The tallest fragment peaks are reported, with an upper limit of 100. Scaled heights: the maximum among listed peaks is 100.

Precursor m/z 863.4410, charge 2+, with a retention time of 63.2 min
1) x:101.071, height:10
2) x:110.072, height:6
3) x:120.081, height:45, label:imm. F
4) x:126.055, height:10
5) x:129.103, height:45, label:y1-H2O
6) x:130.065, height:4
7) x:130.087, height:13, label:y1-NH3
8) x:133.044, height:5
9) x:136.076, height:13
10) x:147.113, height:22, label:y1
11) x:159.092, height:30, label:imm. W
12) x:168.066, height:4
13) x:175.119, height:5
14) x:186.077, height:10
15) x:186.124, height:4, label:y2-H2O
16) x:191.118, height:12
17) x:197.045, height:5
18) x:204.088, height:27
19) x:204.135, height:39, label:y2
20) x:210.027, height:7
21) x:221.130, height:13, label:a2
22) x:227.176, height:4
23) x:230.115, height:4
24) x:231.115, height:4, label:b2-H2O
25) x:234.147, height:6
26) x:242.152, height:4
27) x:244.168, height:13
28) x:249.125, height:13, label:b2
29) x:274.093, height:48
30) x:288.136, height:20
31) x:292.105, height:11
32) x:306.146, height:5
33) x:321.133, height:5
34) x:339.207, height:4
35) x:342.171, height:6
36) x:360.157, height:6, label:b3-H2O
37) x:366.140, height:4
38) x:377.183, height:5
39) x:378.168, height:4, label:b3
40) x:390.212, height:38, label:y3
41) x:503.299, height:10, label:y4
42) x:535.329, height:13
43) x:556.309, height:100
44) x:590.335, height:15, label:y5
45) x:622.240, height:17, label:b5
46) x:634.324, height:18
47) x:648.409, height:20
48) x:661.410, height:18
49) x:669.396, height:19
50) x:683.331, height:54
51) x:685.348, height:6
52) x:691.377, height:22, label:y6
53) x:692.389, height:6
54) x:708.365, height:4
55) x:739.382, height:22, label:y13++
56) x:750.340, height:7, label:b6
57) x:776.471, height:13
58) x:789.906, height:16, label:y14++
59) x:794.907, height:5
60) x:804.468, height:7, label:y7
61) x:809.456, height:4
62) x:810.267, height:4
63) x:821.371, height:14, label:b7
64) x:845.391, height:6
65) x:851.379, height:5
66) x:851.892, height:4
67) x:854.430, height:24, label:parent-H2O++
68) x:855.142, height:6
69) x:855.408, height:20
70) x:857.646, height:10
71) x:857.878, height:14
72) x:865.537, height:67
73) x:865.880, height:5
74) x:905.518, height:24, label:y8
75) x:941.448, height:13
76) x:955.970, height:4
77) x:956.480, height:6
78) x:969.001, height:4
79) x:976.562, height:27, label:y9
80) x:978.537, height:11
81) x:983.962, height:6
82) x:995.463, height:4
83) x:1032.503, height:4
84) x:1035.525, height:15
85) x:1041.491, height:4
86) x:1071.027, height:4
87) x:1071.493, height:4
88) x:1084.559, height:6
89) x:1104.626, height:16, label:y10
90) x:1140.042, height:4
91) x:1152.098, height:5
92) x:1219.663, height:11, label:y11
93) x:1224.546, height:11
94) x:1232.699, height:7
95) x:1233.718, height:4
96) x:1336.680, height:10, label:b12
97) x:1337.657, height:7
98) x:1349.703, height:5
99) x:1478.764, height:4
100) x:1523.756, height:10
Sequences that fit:
1) FTEEDKATITSLWGK, 0.99
Error: +3.1 ppm; Share of listed intensity explained: 39%; Order not shown by the fragments: none

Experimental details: This one is from Homo sapiens. Proteolysis was carried out with trypsin. Measured on Q Exactive (HCD).